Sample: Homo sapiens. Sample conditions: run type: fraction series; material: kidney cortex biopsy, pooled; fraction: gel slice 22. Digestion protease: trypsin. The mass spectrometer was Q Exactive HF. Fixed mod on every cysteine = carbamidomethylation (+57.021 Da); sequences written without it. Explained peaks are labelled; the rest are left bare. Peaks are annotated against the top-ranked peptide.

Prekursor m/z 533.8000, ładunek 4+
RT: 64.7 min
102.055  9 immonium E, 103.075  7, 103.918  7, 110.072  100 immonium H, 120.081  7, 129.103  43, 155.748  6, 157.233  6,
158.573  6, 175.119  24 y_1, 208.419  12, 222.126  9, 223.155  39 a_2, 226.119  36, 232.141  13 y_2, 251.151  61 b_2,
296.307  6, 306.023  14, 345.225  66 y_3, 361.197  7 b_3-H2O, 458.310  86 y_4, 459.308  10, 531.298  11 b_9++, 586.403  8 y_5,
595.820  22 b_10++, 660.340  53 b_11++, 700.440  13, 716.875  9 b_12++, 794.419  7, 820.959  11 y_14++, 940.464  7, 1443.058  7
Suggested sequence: HLQLAIRNDEELNKLLGR 0.90
Modifications: none | Intensity explained: 72% | Backbone bonds with an ion: 11 of 17 | Order not shown by the fragments: H1-L2, Q3-L4, A5-D9